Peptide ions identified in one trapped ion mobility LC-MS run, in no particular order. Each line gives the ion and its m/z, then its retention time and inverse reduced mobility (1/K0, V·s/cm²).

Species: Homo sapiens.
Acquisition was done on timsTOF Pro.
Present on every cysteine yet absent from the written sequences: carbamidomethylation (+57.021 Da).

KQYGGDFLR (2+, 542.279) RT 29.9 min; 1/K0 = 0.893
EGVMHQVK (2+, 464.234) RT 8.8 min; 1/K0 = 0.808
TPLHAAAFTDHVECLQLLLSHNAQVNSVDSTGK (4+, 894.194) RT 73.7 min; 1/K0 = 1.099
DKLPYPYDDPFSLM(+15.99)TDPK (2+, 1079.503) RT 71.2 min; 1/K0 = 1.295
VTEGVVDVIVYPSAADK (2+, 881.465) RT 67.2 min; 1/K0 = 1.204
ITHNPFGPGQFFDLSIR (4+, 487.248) RT 66.1 min; 1/K0 = 0.815
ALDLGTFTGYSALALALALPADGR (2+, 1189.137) RT 109.6 min; 1/K0 = 1.317
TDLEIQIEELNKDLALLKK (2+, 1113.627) RT 86.4 min; 1/K0 = 1.335
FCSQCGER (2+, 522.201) RT 10.1 min; 1/K0 = 0.854
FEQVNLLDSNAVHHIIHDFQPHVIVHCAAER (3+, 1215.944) RT 74.7 min; 1/K0 = 1.202
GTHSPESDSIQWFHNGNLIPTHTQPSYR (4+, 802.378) RT 57.8 min; 1/K0 = 1.000
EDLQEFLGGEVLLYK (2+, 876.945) RT 94.5 min; 1/K0 = 1.144
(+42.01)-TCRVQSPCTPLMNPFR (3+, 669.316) RT 57.1 min; 1/K0 = 0.907
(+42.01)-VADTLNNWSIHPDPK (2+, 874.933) RT 49.2 min; 1/K0 = 1.097
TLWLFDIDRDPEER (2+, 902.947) RT 79.4 min; 1/K0 = 1.149
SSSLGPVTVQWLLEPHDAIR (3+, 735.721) RT 85.8 min; 1/K0 = 0.958
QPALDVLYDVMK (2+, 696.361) RT 84.2 min; 1/K0 = 1.027
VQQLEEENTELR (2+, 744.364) RT 36.0 min; 1/K0 = 1.027
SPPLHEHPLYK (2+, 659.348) RT 22.7 min; 1/K0 = 0.960
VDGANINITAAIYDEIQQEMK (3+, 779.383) RT 102.5 min; 1/K0 = 1.035
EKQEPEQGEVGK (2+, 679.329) RT 9.6 min; 1/K0 = 0.917
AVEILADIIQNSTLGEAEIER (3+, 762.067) RT 99.4 min; 1/K0 = 1.007
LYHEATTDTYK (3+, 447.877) RT 22.4 min; 1/K0 = 0.785
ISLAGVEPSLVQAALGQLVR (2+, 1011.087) RT 106.0 min; 1/K0 = 1.203
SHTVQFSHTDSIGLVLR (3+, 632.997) RT 51.7 min; 1/K0 = 0.897
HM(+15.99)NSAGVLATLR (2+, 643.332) RT 34.3 min; 1/K0 = 0.970
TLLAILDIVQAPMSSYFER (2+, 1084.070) RT 110.0 min; 1/K0 = 1.249
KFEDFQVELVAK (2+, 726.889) RT 57.5 min; 1/K0 = 1.027
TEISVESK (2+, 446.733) RT 21.1 min; 1/K0 = 0.800
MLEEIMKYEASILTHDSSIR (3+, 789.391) RT 87.9 min; 1/K0 = 1.035
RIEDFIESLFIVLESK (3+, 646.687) RT 112.0 min; 1/K0 = 0.922
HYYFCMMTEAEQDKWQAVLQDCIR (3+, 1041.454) RT 82.4 min; 1/K0 = 1.074
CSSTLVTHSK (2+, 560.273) RT 3.9 min; 1/K0 = 0.882
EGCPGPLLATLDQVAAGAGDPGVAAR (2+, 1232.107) RT 91.4 min; 1/K0 = 1.315
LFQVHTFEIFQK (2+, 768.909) RT 69.8 min; 1/K0 = 1.058
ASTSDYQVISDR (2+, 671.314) RT 35.0 min; 1/K0 = 0.968
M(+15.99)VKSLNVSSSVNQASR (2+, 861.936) RT 73.1 min; 1/K0 = 1.116
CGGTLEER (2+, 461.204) RT 11.6 min; 1/K0 = 0.798
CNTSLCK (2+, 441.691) RT 3.4 min; 1/K0 = 0.784
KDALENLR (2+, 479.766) RT 24.0 min; 1/K0 = 0.844
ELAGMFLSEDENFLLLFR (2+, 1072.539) RT 110.5 min; 1/K0 = 1.244
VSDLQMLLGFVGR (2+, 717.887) RT 98.9 min; 1/K0 = 0.975
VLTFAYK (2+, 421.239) RT 44.0 min; 1/K0 = 0.763
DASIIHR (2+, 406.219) RT 18.6 min; 1/K0 = 0.759
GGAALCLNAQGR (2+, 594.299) RT 33.3 min; 1/K0 = 0.905
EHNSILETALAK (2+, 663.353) RT 44.1 min; 1/K0 = 0.965
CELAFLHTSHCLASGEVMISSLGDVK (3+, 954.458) RT 77.3 min; 1/K0 = 1.194
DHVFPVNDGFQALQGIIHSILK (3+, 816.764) RT 107.6 min; 1/K0 = 1.032
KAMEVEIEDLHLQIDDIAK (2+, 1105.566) RT 73.9 min; 1/K0 = 1.273
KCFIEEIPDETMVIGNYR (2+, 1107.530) RT 75.1 min; 1/K0 = 1.241
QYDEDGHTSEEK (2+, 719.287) RT 8.4 min; 1/K0 = 0.960
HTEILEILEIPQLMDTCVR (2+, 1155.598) RT 101.1 min; 1/K0 = 1.284
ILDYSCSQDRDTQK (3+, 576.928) RT 26.9 min; 1/K0 = 0.839